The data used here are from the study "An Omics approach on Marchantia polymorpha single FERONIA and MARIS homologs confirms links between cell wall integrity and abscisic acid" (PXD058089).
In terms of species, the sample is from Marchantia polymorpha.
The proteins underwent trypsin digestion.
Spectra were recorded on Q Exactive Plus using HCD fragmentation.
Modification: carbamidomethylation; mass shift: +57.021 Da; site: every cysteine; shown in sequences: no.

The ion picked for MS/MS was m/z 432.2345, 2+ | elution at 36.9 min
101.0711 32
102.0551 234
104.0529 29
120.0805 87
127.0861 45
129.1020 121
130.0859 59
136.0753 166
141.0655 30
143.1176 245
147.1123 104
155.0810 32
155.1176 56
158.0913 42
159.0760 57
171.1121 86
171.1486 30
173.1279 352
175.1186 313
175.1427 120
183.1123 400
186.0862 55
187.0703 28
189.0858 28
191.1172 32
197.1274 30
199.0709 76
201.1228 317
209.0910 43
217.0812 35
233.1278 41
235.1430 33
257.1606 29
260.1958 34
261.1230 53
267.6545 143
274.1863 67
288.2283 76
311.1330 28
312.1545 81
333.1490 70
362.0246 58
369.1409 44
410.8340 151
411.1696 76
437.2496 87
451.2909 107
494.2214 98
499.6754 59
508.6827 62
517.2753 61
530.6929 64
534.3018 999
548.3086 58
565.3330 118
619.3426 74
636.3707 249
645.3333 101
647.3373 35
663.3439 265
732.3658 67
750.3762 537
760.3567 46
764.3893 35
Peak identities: 102.06 Imm-E | 136.08 Imm-Y | 158.09 y1-NH3 | 173.13 a2 | 175.12 y1 | 183.11 b2-H2O | 189.09 int(SE-CO) | 199.07 int(SE-H2O) | 201.12 b2 | 217.08 int(SE) | 233.13 int(PY-CO) | 257.16 y2-NH3 | 261.12 int(PY) | 267.65 y4²⁺ | 274.19 y2 | 312.15 b3-H2O | 437.25 y3 | 517.28 y4-NH3 | 534.30 y4 | 645.33 y5-H2O | 663.34 y5 | 732.37 y6-H2O | 750.38 y6
Best candidate: LSEPYVR
Confidence: high
Modifications: none; Formula: C39H62N10O12; Calculated mass: 862.4549 Da; Explained intensity: 61%; Cleavages seen: 6 of 6; Protein: 4-alpha-glucanotransferase (AXG93_1175s1080, A0A176VMC8); Location: 615-621; Protein's organism: Marchantia polymorpha